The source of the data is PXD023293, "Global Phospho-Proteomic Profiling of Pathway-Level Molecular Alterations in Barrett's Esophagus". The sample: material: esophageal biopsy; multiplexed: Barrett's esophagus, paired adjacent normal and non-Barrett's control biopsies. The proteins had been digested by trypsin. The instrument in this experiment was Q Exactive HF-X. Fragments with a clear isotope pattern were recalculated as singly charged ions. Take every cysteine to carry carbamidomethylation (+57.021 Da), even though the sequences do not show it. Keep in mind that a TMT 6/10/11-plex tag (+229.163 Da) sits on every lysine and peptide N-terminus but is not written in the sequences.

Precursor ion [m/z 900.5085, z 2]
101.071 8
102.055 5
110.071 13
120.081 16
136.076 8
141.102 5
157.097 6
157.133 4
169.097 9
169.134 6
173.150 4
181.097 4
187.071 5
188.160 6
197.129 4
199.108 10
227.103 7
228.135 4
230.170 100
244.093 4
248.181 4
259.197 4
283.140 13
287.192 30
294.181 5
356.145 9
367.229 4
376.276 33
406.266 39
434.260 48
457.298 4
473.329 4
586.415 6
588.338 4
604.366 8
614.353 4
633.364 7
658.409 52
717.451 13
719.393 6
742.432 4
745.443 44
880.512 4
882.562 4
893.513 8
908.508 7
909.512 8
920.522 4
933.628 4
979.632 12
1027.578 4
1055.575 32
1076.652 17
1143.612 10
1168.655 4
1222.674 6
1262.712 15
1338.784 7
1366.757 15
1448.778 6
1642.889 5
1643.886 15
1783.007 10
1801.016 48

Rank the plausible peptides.
GFPTIYFSPANK 99%

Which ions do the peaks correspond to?
120.081: immonium F, 136.076: immonium Y, 141.102: internal PA-CO, 169.097: internal PA, 181.097: internal PT-H2O, 199.108: internal PT, 230.170: intact tag, 259.197: a1, 283.140: internal PAN, 287.192: b1, 376.276: y1, 406.266: a2, 434.260: b2, 614.353: b4-H2O, 658.409: y4, 717.451: a5, 745.443: b5, 880.512: a6, 908.508: b6, 909.512: b6 iso1, 1027.578: a7, 1055.575: b7, 1168.655: y8, 1366.757: y10

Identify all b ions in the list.
b1, b2, b5, b6 and b7.